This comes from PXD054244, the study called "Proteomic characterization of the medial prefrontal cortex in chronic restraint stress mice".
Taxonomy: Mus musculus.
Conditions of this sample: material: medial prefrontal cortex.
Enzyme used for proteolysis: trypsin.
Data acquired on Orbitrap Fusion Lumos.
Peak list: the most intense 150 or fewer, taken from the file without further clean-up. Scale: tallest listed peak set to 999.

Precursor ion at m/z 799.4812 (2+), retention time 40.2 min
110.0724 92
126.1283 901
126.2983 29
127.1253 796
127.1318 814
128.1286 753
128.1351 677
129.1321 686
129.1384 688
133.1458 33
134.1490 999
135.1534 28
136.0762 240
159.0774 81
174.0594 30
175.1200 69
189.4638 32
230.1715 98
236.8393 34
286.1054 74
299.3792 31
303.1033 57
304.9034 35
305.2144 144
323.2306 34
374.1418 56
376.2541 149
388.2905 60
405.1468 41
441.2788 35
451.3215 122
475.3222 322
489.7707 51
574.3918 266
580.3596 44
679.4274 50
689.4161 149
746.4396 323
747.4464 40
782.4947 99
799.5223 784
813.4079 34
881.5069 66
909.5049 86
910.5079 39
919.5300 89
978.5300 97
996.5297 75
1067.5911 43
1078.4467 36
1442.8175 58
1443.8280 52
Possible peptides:
#1 (+42.01)-MEALK(+304.21)VEK(+304.21) - fairly confident
PTMs: acetylation on the N-terminus, a TMTpro tag on K5 and a TMTpro tag on K8
Theoretical neutral mass: 1596.9406 Da
Intensity explained: 65%
Source protein: Histone-lysine N-methyltransferase SMYD3 (Smyd3, Q9CWR2)
Measured neutral mass: 1596.948 Da
Explained peaks: 126.1283: reporter ion, 127.1253: reporter ion, 127.1318: reporter ion, 128.1286: reporter ion, 128.1351: reporter ion, 129.1321: reporter ion, 129.1384: reporter ion, 133.1458: reporter ion, 134.1490: reporter ion, 135.1534: reporter ion, 174.0594: b1, 303.1033: b2, 305.2144: intact tag, 374.1418: b3, 451.3215: y1, 580.3596: y2, 679.4274: y3, 919.5300: b5